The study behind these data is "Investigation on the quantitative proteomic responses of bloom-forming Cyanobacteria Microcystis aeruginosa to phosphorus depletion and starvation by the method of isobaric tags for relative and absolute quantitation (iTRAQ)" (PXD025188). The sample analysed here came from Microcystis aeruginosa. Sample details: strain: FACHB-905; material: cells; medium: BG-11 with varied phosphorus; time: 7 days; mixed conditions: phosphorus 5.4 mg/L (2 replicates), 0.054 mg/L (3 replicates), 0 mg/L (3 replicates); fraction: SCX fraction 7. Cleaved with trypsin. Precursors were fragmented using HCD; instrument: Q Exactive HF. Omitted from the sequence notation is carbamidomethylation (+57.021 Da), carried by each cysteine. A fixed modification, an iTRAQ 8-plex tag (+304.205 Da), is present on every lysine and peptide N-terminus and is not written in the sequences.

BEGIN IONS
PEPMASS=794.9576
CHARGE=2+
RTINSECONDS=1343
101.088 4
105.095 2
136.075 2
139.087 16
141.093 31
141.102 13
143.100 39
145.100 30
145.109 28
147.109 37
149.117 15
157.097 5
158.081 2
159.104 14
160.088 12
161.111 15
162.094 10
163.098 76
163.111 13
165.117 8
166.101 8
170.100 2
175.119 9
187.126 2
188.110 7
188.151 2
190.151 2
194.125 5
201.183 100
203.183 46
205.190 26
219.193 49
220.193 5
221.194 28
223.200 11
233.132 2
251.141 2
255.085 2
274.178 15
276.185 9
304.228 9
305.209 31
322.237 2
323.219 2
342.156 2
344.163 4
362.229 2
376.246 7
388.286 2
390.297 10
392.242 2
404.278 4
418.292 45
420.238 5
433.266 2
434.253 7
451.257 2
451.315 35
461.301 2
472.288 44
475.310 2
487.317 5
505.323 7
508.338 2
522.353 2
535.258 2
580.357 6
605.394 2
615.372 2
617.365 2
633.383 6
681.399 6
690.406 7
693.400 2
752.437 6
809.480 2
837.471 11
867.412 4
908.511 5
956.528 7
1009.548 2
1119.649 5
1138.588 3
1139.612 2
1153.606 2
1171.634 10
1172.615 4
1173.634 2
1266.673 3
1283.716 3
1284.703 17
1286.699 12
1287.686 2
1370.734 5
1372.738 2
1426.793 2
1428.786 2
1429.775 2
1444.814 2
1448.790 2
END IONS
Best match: ISQGFATEK - very high
Elemental formula: C57[13C]14H117N17[15N]2O21; Matched intensity: 19%; Species: Microcystis aeruginosa
Annotation: tag ion 305.209, a1 390.297, b1 418.292, y1 451.315, b2-H2O 487.317, b2 505.323, y2 580.357, a3 605.394, b3-H2O 615.372, b3 633.383, y3 681.399, b4 690.406, y4 752.437, a5 809.480, b5 837.471, b6 908.511, y6 956.528, b7 1009.548, b8 1138.588, y8-H2O 1153.606, y8 1171.634